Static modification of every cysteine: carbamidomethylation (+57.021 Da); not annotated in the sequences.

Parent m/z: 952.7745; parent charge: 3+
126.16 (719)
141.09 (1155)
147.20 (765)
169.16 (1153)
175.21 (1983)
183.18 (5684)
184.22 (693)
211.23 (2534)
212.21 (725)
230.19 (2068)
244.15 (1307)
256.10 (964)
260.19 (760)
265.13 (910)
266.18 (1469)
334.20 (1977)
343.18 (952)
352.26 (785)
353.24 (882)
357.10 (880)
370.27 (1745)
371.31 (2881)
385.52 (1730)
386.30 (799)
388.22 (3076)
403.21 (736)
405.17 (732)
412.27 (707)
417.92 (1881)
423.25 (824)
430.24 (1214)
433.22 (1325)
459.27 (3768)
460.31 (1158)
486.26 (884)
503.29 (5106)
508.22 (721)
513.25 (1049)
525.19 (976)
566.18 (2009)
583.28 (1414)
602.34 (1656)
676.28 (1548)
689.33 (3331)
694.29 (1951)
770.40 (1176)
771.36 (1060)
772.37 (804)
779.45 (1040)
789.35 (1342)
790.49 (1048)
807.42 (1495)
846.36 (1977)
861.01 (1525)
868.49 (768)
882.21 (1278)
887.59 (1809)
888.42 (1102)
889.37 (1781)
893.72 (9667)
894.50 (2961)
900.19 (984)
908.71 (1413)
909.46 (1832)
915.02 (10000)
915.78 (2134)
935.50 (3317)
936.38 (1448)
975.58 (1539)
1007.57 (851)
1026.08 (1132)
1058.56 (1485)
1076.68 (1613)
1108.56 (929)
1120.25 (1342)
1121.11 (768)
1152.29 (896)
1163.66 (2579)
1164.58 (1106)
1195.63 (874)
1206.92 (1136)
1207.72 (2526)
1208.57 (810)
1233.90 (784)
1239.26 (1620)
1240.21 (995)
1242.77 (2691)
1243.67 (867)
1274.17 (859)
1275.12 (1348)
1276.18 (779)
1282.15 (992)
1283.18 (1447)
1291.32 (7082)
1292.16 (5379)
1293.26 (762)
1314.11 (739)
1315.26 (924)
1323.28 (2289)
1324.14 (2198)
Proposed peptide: LPPASSSTTSGASNTSSTSQGDIM[+15.9949]DQRR as its M+1 isotope, very likely
Modified residues: oxidation on M24 | Elemental formula: C111H187N37O49S | Calculated mass: 2854.2999 Da | Matched intensity: 23% | Bond coverage: 12 of 27 | Source protein: Protein HflK (hflK, P0ABC8) | Protein positions: 379-406 | Organism: Escherichia coli | Residues the ladder does not order: P3-A4, S10-G11, S13-D22, I23-D25, Q26-R27
Peak identities:
915.02 y27^3
183.18 a2
459.27 y3
935.50 y17^2
211.23 b2
1323.28 y26^2
175.21 y1
417.92 y6^2
1239.26 y24^2
460.31 y3 isotope
900.19 y16^2
1108.56 y21^2
1152.29 y22^2
1195.63 y23^2
1007.57 y19^2
1314.11 y26-H2O^2

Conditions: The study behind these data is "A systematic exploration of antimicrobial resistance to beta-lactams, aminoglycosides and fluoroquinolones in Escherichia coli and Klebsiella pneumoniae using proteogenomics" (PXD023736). Species: Escherichia coli. Conditions of this sample: material: cell pellet; medium: Mueller-Hinton II broth; time: overnight culture. Proteins were subjected to digestion with trypsin. Recorded with HCD fragmentation (instrument: Orbitrap Fusion Lumos). The fragment scans are low resolution (about ±0.5 m/z).